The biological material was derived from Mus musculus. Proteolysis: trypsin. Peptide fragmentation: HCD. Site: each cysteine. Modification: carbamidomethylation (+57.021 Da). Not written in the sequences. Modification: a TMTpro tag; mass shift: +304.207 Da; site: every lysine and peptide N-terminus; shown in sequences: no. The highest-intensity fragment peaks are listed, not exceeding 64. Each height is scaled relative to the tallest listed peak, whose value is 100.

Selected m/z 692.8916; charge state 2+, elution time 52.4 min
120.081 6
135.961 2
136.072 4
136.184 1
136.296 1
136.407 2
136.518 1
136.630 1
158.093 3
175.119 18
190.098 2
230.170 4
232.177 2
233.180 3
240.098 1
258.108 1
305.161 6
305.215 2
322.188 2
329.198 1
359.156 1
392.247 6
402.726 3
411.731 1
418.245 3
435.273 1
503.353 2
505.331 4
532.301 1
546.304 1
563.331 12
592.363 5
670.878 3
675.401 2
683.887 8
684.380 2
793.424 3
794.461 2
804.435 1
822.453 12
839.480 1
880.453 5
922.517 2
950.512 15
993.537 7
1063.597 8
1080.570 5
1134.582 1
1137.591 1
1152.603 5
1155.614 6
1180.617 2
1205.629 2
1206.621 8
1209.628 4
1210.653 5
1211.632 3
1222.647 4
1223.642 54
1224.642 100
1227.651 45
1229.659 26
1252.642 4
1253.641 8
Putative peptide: SLSTEQLFR
Est. probability: 99%
Also possible: -
Theoretical neutral mass: 1383.7683 Da | Intensity explained: 30% | Bond coverage: 7 of 8 | Source protein: Armadillo repeat-containing protein 8 (Armc8, Q9DBR3) | Position in protein: 510-518 | Taxon: Mus musculus | Measured neutral mass: 1383.769 Da
Peak annotations: 175.12 y1, 950.51 b6, 563.33 y4, 822.45 b5, 1063.60 b7, 683.89 p-H2O^2+, 993.54 y8, 305.16 y2-NH3, 392.25 b1, 120.08 immonium F, 880.45 y7, 592.36 b3, 505.33 b2, 158.09 y1-NH3, 793.42 y6, 418.25 y3-NH3, 305.22 whole tag, 322.19 y2, 675.40 b4-H2O, 684.38 p-NH3^2+, 794.46 a5, 922.52 a6, 359.16 internal TEQ, 435.27 y3, 546.30 y4-NH3, 804.44 b5-H2O